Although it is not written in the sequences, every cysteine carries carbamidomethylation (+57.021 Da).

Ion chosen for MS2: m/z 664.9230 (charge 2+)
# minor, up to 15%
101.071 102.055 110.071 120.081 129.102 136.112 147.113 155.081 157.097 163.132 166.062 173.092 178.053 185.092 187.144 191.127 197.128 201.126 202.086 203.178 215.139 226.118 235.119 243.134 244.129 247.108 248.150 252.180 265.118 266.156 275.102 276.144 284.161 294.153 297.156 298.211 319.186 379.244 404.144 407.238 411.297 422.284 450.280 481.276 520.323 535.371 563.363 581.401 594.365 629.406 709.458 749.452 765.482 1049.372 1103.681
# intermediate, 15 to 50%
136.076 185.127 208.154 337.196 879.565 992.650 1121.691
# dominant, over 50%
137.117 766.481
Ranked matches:
1) AK[Label:13C(6)15N(2)]ELLGQGLLLR[Label:13C(6)15N(4)]: very strong, 99%
Modifications: a heavy SILAC label on K2 and a heavy SILAC label on R12 | Formula: C47[13C]12H107N11[15N]6O16 | Monoisotopic mass: 1327.8306 Da | Explained intensity: 48% | Measured neutral mass: 1327.831 Da | Residues the ladder does not order: G8-L9
What each peak is: 185.127 y1, 298.211 y2, 411.297 y3, 581.401 y5, 709.458 y6, 766.481 y7, 879.565 y8, 992.650 y9, 1121.691 y10, 629.406 y11^2, 208.154 b2, 337.196 b3, 450.280 b4, 563.363 b5, 749.452 y7-NH3, 1103.681 y10-H2O, 191.127 b2-NH3, 319.186 b3-H2O, 422.284 a4, 535.371 a5, 215.139 internal EL-CO, 243.134 internal EL, 379.244 internal K[Label:13C(6)15N(2)]EL, 101.071 Imm-Q, 102.055 Imm-E

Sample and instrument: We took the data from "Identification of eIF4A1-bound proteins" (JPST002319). Origin (species): Homo sapiens. Sample details: strain: HEK293; material: cells; extract: streptavidin pulldown; silac mix: light naive cells vs heavy SBP-tagged eIF4A1-expressing cells. Protease used: trypsin. Recorded on Q Exactive.